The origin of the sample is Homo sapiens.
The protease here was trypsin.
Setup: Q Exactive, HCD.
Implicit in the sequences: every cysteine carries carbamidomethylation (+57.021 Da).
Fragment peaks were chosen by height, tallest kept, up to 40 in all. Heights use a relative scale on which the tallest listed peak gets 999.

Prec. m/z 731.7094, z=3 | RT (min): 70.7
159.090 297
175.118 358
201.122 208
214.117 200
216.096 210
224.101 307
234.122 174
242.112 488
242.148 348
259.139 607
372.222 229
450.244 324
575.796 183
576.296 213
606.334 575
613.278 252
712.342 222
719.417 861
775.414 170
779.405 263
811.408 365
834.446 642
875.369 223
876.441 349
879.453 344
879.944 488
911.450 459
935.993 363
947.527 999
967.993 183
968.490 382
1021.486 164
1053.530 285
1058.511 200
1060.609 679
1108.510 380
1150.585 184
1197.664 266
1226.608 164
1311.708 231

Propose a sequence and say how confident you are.
  SK[Carbamyl]IAEYM[Oxidation]NHLIDIGVAGFR	very likely

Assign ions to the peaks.
175.12 y1, 242.11 b2-17, 259.14 b2, 372.22 b3, 450.24 y4, 606.33 y6, 719.42 y7, 779.41 y14-64^2+, 811.41 y14^2+, 834.45 y8, 879.45 y16-64^2+, 911.45 y16^2+, 935.99 y17-64^2+, 947.53 y9, 967.99 y17^2+, 968.49 y17^2+ M+1, 1053.53 y18^2+, 1060.61 y10, 1197.66 y11, 1311.71 y12

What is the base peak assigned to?
The signal at m/z 947.527 is annotated y9: the last 9 residues (IDIGVAGFR), charge 1+.